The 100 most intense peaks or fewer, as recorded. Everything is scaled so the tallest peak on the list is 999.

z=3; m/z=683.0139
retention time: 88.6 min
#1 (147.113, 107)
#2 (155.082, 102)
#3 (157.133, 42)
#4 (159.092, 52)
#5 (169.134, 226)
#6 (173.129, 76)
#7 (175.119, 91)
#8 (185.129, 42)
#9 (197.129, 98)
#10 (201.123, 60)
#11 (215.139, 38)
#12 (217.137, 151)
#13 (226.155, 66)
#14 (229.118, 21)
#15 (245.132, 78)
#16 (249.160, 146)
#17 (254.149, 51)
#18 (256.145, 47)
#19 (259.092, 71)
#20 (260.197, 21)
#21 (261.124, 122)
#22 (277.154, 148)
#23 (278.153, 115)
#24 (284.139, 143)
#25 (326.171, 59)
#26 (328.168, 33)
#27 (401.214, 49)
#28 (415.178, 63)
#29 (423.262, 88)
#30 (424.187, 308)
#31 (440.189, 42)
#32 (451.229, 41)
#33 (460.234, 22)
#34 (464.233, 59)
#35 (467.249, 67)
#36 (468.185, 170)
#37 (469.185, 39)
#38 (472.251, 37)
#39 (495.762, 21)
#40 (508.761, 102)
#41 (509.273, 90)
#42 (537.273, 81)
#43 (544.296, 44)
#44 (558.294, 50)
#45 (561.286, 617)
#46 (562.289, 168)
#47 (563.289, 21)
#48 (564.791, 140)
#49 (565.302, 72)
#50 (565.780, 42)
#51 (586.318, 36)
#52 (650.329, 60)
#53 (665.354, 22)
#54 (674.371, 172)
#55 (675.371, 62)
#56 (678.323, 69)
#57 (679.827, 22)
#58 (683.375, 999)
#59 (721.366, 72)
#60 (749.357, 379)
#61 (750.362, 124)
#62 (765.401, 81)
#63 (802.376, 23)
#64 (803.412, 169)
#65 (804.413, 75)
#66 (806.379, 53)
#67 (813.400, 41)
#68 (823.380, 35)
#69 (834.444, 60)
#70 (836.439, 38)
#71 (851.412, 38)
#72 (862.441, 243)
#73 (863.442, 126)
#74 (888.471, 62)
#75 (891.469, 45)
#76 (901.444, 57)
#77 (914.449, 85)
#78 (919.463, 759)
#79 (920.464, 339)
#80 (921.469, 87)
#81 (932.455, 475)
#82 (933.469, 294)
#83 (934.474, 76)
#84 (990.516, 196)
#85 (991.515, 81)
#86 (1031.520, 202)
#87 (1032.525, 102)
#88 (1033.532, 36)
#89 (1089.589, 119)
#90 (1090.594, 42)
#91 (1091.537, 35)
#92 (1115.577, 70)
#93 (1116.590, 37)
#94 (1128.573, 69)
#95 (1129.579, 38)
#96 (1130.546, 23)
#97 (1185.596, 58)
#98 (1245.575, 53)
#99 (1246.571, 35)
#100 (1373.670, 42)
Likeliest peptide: SGGEHPLALGPVEELPWMK
Estimated probability: 0.99
Molecular formula: C93H143N23O27S; Explained intensity: 63%; Backbone bonds with an ion: 13 of 18; Taxon: Paracoccus denitrificans; Precursor neutral mass: 2046.020 Da; Residues whose order the peaks leave open: S1-H5, P6-L7
Interpreted peaks:
- y(1), 147.113
- y(2), 278.153
- y(3), 464.233
- y(4), 561.286
- y(5), 674.371
- y(6), 803.412
- y(7), 932.455
- y(8), 1031.520
- y(9), 1128.573
- y(9)^2+, 564.791
- y(10), 1185.596
- b(5), 468.185
- b(7), 678.323
- b(8), 749.357
- b(9), 862.441
- b(10), 919.463
- b(10)^2+, 460.234
- b(11)^2+, 508.761
- b(12), 1115.577
- b(12)^2+, 558.294
- b(14), 1373.670
- y(2)-17, 261.124
- y(7)-18, 914.449
- b(10)-18, 901.444
- b(10)-18^2+, 451.229
- a(5), 440.189
- a(7), 650.329
- a(8), 721.366
- a(9), 834.444
- a(10), 891.469
- internal GP, 155.082
- internal LA-28, 157.133
- internal PV-28, 169.134
- internal LA, 185.129
- internal PV, 197.129
- internal VE-28, 201.123
- internal VE, 229.118
- internal GPV, 254.149
- internal PW-28, 256.145
- internal EE, 259.092
- internal PW, 284.139
- internal PVE, 326.171
- internal PWM, 415.178
- internal PVEELP, 665.354
- imm W, 159.092
- b(5) M+1, 469.185
- y(4) M+1, 562.289
- y(4) M+2, 563.289
- y(5) M+1, 675.371
- b(8) M+1, 750.362
- y(6) M+1, 804.413
- b(9) M+1, 863.442
- b(10) M+1, 920.464
- b(10) M+2, 921.469
- y(8) M+1, 1032.525
- y(8) M+2, 1033.532
- y(9) M+1, 1129.579
Likely also present: YLVGPAGWFVTR/2 at m/z 683.37, with y(1) 175.119, b(2) 277.154, y(6) 765.401, y(7) 836.439, y(9) 990.516, y(10) 1089.589

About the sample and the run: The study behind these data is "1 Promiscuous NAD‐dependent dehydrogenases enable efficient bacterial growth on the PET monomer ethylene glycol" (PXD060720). Origin (species): Paracoccus denitrificans SD1. Sample details: material: cells. Enzymatic digestion was performed using trypsin. Instrument = Orbitrap Exploris 480; fragmentation = HCD.